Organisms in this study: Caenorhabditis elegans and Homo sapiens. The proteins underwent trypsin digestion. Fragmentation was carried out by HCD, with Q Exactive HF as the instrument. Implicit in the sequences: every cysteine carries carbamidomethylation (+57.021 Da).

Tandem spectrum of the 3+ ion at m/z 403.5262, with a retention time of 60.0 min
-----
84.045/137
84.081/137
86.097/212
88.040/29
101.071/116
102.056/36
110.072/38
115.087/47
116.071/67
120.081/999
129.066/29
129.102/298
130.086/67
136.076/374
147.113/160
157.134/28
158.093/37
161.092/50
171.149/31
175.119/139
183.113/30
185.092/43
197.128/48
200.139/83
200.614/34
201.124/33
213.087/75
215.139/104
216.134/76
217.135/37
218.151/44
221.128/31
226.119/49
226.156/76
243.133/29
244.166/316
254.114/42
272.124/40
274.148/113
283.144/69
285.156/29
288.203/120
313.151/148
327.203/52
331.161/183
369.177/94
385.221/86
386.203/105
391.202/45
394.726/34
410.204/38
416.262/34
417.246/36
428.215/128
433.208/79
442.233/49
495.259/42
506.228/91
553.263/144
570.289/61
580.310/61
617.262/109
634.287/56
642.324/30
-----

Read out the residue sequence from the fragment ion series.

From precursor m/z 403.5262 and charge 3+, the neutral mass comes to 1207.557 Da.

From a start of water plus a proton (19.018), the y ions read from the C-terminal end:
y1 147.113: +128.095 = K
y2 244.166: +97.053 = P
y3 391.202: +147.036 = M(+15.99)
y4 506.228: +115.026 = D
y5 634.287: +128.059 = Q
Mass difference, last y ion to MH+: 574.28 = a gap, not read here

The b series is read from the N-terminus and starts from a proton (1.007):
b2 216.134: +215.127 = maybe K + S; order not shown
b3 331.161: +115.027 = D
b4 428.215: +97.054 = P

Between the cleavages of b 428.215 and y 634.287, by the precursor mass: 147.07 = F

Partial sequence: [215.127]DPFQDM(+15.99)PK.

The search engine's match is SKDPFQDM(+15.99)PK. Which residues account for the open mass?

Gap 215.127 -> SK (215.127)
Its calculated mass is 1207.554 Da, and the precursor gives 1207.557.

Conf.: very high, 99%
Annotated peaks:
84.045: immonium Q-NH3
84.081: immonium K-NH3
88.040: immonium D
101.071: immonium Q
120.081: immonium F
129.102: y1-H2O
130.086: y1-NH3
147.113: y1
216.134: b2
226.156: y2-H2O
244.166: y2
313.151: b3-H2O
327.203: y3-CH4SO
331.161: b3
391.202: y3
410.204: b4-H2O
428.215: b4
442.233: y4-CH4SO
506.228: y4
570.289: y5-CH4SO
617.262: y5-NH3
634.287: y5